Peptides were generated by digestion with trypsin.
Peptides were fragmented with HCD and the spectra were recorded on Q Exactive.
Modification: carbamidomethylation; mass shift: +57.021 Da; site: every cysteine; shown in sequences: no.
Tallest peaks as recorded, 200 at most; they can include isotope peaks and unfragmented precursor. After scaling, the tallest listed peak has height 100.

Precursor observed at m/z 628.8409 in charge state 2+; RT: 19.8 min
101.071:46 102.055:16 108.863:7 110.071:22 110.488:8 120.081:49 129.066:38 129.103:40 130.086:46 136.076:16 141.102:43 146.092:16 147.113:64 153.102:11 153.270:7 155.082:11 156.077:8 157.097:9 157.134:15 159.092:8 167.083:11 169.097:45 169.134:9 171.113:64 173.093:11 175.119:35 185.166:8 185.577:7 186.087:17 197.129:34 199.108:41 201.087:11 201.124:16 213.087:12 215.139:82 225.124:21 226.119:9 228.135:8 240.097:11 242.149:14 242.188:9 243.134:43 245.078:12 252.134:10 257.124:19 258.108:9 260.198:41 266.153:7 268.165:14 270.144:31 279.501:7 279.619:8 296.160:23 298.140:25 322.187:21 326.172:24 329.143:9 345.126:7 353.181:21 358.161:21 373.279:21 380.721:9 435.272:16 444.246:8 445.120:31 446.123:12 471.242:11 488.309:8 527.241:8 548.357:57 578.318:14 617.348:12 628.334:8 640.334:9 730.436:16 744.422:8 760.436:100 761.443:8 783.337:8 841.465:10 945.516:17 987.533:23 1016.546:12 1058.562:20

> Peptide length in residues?
Number of residues: 11.

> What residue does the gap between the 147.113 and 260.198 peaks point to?
The separation is 113.085, consistent with leucine or isoleucine (L/I) at residue mass 113.084.

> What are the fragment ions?
147.113	y1 +K
260.198	y2 +L
373.279	y3 +I
488.309	y4 +D
617.348	y5 +E
730.436	y6 +L
987.533	y8 +EQ
1058.562	y9 +A
578.318	y10^2 +P
199.108	b2 +TP
270.144	b3 +A
527.241	b5 +EQ
640.334	b6 +L
129.103	y1-H2O
130.086	y1-NH3
242.188	y2-H2O
841.465	y7-NH3
252.134	b3-H2O
171.113	a2
242.149	a3
298.140	int PAE
329.143	int AEQ
358.161	int LED
101.071	immonium Q
102.055	immonium E

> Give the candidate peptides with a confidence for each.
TPAEQLEDILK
Reliability: 0.99